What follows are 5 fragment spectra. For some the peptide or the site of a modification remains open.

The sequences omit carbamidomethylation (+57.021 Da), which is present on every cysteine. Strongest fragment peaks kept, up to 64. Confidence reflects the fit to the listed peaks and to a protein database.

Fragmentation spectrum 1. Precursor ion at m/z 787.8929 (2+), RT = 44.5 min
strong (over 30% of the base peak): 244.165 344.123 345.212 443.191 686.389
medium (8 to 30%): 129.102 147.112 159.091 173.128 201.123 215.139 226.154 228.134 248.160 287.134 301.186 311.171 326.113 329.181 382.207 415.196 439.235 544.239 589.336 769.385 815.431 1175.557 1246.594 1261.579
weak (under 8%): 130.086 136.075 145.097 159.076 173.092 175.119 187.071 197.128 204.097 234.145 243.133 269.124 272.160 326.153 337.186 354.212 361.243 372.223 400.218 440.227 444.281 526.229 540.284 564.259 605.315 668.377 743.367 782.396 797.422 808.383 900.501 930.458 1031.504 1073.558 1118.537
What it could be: {"GGITAGSTDEPPMLTK": 0.99}
Bond coverage: 12 of 15
Order not fixed by the main ion series: G1-I3, P12-M13
Peak annotations:
- 129.10: y1-H2O
- 130.09: y1-NH3
- 147.11: y1
- 228.13: b3
- 248.16: y2
- 272.16: int. GIT
- 301.19: a4
- 311.17: b4-H2O
- 326.15: int. PPM
- 329.18: b4
- 361.24: y3
- 372.22: a5
- 382.21: b5-H2O
- 400.22: b5
- 439.24: int. PPML
- 540.28: int. PPMLT
- 589.34: y5
- 668.38: y6-H2O
- 686.39: y6
- 797.42: y7-H2O
- 815.43: y7
- 930.46: y8
- 1031.50: y9
- 1118.54: y10
- 1175.56: y11
- 1246.59: y12

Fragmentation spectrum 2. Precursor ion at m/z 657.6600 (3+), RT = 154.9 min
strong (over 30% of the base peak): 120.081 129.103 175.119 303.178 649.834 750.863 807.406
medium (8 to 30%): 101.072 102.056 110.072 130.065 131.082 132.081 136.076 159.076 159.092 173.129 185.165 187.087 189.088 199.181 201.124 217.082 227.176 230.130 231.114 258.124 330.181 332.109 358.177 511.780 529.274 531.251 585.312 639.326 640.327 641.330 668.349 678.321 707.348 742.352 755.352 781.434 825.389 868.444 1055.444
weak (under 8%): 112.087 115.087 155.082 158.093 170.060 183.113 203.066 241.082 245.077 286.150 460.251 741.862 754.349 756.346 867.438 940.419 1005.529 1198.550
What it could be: {"[-17.0265]-QFVLSDEFSHLRPEQR": 0.99}
Bond coverage: 9 of 15
Order not fixed by the main ion series: Q1-V3, S9-R12, P13-E14
Peak annotations:
- 101.07: imm Q
- 102.06: imm E
- 110.07: imm H
- 112.09: imm R-NH3
- 120.08: imm F
- 158.09: y1-NH3
- 173.13: int. LS-CO
- 175.12: y1
- 183.11: int. LS-H2O
- 201.12: int. LS
- 203.07: int. SD
- 217.08: int. DE-CO
- 231.11: a2
- 245.08: int. DE
- 286.15: y2-NH3
- 303.18: y2
- 330.18: a3
- 332.11: int. SDE
- 358.18: b3
- 511.78: y8^2+
- 529.27: y4
- 585.31: y9^2+
- 649.83: y10^2+
- 668.35: y5-NH3
- 707.35: y11^2+
- 741.86: y12-H2O^2+
- 742.35: y12-NH3^2+
- 750.86: y12^2+
- 781.43: y6-NH3
- 807.41: y13^2+
- 1005.53: y8-NH3

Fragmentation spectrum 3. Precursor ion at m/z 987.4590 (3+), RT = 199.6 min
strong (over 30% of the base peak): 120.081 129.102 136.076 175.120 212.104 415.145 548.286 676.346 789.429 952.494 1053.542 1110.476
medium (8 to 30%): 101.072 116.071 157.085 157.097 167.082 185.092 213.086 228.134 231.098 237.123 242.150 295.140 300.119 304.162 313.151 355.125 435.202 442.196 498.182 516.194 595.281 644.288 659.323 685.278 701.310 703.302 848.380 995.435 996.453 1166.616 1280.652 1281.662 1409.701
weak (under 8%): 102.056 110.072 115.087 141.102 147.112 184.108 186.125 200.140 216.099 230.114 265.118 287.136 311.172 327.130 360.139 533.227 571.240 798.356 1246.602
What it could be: {"PSDDTKGFFDPNTEENLTYLQLMER": 0.99}
Bond coverage: 18 of 24
Order not fixed by the main ion series: P1-S2, F9-D10, P11-E14, E15-N16
Peak annotations:
- 101.07: imm Q
- 102.06: imm E
- 120.08: imm F
- 136.08: imm Y
- 157.10: a2
- 167.08: b2-H2O
- 175.12: y1
- 184.11: int. PN-CO
- 185.09: b2
- 186.13: int. KG
- 200.14: int. NL-CO
- 212.10: int. PN
- 213.09: int. DP
- 216.10: int. NT
- 228.13: int. NL
- 231.10: int. TE
- 237.12: int. TY-CO
- 242.15: int. LQ
- 265.12: int. TY
- 287.14: y2-NH3
- 295.14: int. PNT-H2O
- 300.12: b3
- 304.16: y2
- 313.15: int. PNT
- 327.13: int. DPN
- 360.14: int. TEE
- 415.15: b4
- 435.20: y3
- 442.20: int. PNTE
- 498.18: b5-H2O
- 516.19: b5
- 548.29: y4
- 571.24: int. PNTEE
- 644.29: b6
- 659.32: y5-NH3
- 676.35: y5
- 685.28: int. PNTEEN
- 701.31: b7
- 703.30: b13-NH3^2+
- 789.43: y6
- 848.38: b8
- 952.49: y7
- 1053.54: y8
- 1110.48: b10
- 1166.62: y9
- 1409.70: y11

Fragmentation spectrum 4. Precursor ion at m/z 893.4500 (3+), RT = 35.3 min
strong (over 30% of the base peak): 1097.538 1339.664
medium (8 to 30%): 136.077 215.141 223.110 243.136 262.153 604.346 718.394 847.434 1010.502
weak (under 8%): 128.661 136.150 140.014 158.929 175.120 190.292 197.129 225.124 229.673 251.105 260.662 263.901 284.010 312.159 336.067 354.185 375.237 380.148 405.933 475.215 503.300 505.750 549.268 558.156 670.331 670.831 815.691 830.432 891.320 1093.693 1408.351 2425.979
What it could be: {"N[+0.9840]VRISMINNPAKEISYENTQISR": 0.55, "NVR[+0.9840]ISMINNPAKEISYENTQISR": 0.10, "NVRISMIN[+0.9840]NPAKEISYENTQISR": 0.10, "NVRISMINNPAKEISYENTQISR selected as M+1": 0.10}
Peak annotations for the first candidate:
- 136.08: imm Y
- 175.12: y1
- 215.14: int. EI-CO
- 223.11: int. SY-CO
- 225.12: int. EI-H2O
- 243.14: int. EI
- 251.11: int. SY
- 262.15: y2
- 354.19: b3-NH3
- 375.24: y3
- 380.15: int. SYE
- 503.30: y4
- 505.75: y8^2+
- 549.27: y9^2+
- 604.35: y5
- 670.33: y11^2+
- 670.83: y11^2+ M+1
- 718.39: y6
- 847.43: y7
- 1010.50: y8
- 1097.54: y9
- 1339.66: y11

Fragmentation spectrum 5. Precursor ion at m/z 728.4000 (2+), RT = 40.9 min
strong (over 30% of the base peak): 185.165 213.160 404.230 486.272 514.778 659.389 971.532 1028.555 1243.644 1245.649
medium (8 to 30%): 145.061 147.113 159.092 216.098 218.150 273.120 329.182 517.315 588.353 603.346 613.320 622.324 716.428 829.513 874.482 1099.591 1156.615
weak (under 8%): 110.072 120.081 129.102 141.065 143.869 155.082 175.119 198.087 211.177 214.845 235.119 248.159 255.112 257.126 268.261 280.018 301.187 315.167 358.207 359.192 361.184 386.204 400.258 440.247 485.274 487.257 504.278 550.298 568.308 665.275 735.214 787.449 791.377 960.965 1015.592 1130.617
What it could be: {"LVSGAGPSQAALWAK": 0.90}
Bond coverage: 13 of 14
Order not fixed by the main ion series: L1-V2
Peak annotations:
- 129.10: y1-H2O
- 145.06: int. SG
- 147.11: y1
- 155.08: int. GP
- 159.09: imm W
- 185.17: a2
- 198.09: int. SQ-H2O
- 213.16: b2
- 216.10: int. SQ
- 218.15: y2
- 273.12: int. SGAG
- 315.17: int. VSGA
- 404.23: y3
- 485.27: b6
- 486.27: y9^2+
- 514.78: y10^2+
- 517.32: y4
- 550.30: y11^2+
- 568.31: int. PSQAAL
- 588.35: y5
- 613.32: y13-H2O^2+
- 622.32: y13^2+
- 659.39: y6
- 787.45: y7
- 874.48: y8
- 971.53: y9
- 1028.56: y10
- 1099.59: y11
- 1156.62: y12
- 1243.64: y13

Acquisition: Origin (species): Homo sapiens. Method used for fragmentation: HCD.